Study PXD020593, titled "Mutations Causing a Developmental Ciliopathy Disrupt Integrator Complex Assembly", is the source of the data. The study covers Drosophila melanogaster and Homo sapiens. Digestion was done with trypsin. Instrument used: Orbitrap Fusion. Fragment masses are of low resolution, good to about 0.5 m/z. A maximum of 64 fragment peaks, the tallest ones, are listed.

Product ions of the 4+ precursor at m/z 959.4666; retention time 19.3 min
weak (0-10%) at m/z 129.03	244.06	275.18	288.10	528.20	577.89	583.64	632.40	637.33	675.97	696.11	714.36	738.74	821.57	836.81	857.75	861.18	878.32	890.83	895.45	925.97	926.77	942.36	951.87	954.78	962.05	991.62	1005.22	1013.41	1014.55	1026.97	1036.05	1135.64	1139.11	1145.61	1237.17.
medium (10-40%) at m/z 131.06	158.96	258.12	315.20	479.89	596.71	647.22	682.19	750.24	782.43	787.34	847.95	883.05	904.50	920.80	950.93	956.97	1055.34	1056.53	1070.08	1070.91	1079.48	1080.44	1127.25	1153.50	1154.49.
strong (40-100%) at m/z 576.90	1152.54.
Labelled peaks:
- y2+ +QK, 275.18
- y6+, 750.24
- y7+ +A, 821.57
- y8++ +H, 479.89
- y9+ +P, 1055.34
- y9++, 528.20
- y10+ +P, 1152.54
- y10++, 576.90
- y16++, 883.05
- y18++ +SA, 962.05
- y20++ +TS, 1056.53
- y24+++, 847.95
- b2+ +SA, 158.96
- b10+, 942.36
- b12++ +HL, 596.71
- b13++ +T, 647.22
- b14++ +P, 696.11
- b19++, 956.97
- b21++ +SA, 1036.05
- b25++, 1237.17
- y1-H2O+, 129.03
- y2-NH3+, 258.12
- y10-NH3+, 1135.64
- b9-H2O+, 787.34
- b18-H2O++, 904.50
- b20-H2O++, 991.62
- b21-H2O++, 1026.97
- a2+, 131.06
- b11+ or b22++, 1079.48
- y10+ isotope, 1153.50
Top hit: SASSSSANLHHLTPC[+57.0215]SSTSSASISN[+0.9840]PLPPHAYALQQK (very low, 35%); or SASSSSANLHHLTPC[+57.0215]SSTSSASISNPLPPHAYALQQK selected as M+1 (very low, 30%); or something unlisted (very low, 35%)